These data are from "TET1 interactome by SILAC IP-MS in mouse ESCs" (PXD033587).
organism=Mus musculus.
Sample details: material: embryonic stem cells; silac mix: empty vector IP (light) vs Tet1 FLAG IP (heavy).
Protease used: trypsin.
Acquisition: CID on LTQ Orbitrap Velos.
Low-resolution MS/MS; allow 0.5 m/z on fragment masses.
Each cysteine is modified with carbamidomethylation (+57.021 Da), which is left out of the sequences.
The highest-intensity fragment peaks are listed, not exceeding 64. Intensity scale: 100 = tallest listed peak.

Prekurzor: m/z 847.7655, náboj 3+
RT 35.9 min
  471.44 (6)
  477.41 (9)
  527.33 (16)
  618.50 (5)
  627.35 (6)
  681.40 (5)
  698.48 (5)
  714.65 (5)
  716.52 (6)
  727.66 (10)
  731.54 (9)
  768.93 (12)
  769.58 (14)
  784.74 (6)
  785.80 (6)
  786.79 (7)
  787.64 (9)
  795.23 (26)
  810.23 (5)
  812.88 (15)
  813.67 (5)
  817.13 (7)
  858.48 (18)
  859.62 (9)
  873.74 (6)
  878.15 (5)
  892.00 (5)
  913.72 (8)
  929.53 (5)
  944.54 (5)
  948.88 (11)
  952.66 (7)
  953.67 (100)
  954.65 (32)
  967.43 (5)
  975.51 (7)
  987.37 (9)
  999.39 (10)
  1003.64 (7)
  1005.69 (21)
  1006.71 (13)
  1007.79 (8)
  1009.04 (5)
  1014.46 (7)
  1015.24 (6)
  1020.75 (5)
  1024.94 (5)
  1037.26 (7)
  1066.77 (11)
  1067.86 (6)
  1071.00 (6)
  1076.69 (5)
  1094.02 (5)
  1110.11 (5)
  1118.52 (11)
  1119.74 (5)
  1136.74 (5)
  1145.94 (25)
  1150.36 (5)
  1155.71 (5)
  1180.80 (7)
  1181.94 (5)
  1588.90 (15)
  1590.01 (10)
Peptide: ELAAEMAAAFLNENLPESIFGAPK(+8.01) (0.99)
PTMs: a heavy SILAC label on K24
Calculated mass: 2540.2712 Da
Explained intensity: 66%
Order not fixed by the main ion series: E1-L2, A3-A7, N12-E13, P16-E17, S18-I19, F20-G21, P23-K24
Labelled peaks: 477.41: y9++, 527.33: y5, 627.35: b6-H2O, 681.40: b13++, 698.48: b7-H2O, 716.52: b7, 727.66: y7, 768.93: y14++, 787.64: b8, 795.23: b15++, 858.48: b9, 859.62: b9 isotope, 878.15: y16++, 913.72: y17++, 953.67: y9, 954.65: y9 isotope, 999.39: b19-H2O++, 1005.69: b10, 1006.71: b10 isotope, 1066.77: y10, 1067.86: y10 isotope, 1110.11: b21++, 1118.52: b11, 1136.74: b22-H2O++, 1145.94: b22++, 1150.36: y22++, 1180.80: y11, 1181.94: y11 isotope, 1588.90: b15, 1590.01: b15 isotope